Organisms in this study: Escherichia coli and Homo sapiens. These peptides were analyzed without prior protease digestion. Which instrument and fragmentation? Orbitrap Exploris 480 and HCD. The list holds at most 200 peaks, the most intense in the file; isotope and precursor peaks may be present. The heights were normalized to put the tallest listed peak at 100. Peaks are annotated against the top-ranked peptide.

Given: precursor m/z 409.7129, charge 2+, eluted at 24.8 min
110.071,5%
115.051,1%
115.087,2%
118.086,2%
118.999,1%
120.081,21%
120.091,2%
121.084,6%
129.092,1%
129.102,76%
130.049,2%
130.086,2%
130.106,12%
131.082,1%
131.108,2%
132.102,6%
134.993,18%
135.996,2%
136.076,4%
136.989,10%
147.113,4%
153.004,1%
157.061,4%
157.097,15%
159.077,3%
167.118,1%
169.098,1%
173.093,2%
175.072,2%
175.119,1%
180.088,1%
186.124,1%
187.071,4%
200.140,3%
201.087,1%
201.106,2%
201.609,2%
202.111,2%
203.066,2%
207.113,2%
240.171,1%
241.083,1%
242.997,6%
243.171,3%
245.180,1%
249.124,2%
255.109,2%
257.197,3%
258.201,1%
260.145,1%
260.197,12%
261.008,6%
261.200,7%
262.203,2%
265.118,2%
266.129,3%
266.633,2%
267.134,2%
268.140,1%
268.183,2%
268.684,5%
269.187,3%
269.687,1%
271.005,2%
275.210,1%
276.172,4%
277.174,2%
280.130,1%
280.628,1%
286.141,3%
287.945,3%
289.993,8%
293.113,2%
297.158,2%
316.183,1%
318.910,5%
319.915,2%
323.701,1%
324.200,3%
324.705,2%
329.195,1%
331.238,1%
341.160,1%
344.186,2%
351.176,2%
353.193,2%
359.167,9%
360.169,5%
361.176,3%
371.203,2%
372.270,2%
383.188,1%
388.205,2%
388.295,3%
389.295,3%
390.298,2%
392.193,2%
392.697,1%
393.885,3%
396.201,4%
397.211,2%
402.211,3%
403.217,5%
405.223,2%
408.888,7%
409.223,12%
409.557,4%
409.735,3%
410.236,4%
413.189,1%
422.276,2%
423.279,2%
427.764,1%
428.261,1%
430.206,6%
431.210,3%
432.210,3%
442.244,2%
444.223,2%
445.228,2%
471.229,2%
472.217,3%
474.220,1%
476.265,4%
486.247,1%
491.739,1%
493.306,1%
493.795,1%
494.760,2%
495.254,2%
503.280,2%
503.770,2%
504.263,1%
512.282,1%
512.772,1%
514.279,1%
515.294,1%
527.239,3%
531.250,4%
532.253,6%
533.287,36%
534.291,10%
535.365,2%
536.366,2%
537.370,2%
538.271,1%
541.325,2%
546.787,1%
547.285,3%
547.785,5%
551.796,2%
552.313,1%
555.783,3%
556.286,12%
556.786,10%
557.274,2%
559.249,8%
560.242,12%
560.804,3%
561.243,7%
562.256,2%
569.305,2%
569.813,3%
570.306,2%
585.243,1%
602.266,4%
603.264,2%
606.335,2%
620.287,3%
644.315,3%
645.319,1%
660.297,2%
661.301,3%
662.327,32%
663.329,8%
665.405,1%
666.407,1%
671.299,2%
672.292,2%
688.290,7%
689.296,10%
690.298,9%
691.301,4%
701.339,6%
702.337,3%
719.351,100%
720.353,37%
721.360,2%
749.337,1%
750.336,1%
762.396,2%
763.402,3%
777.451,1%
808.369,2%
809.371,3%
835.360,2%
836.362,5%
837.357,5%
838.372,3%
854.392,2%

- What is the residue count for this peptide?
  8 residues in total.

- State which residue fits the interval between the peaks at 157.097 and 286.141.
  Spacing 129.044 -> glutamate (E), residue mass 129.043.

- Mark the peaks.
  y1 at 118.09; a2 at 129.10; a2 isotope at 130.11; a2 2nd isotope at 131.11; b2 at 157.10; int GE-28 at 159.08; int GE at 187.07; y2 at 249.12; b3 at 286.14; b7^2+ at 351.18; y3-17 at 388.21; y3 at 405.22; y4 at 476.27; y5 at 533.29; y5 isotope at 534.29; b6 at 570.31; y6-18 at 644.32; y6-18 isotope at 645.32; y6 at 662.33; y6 isotope at 663.33; b7 at 701.34; b7 isotope at 702.34; y7 at 719.35; y7 isotope at 720.35; y7 2nd isotope at 721.36

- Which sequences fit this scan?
  VGEGARMV - confident
Probably co-isolated: SDRAEEFKKL/3 at m/z 408.22, with y1 at 132.10; b2 at 203.07; y2 at 260.20; b3 at 359.17; y3 at 388.30; b4 at 430.21; b5 at 559.25; b6 at 688.29; b7 at 835.36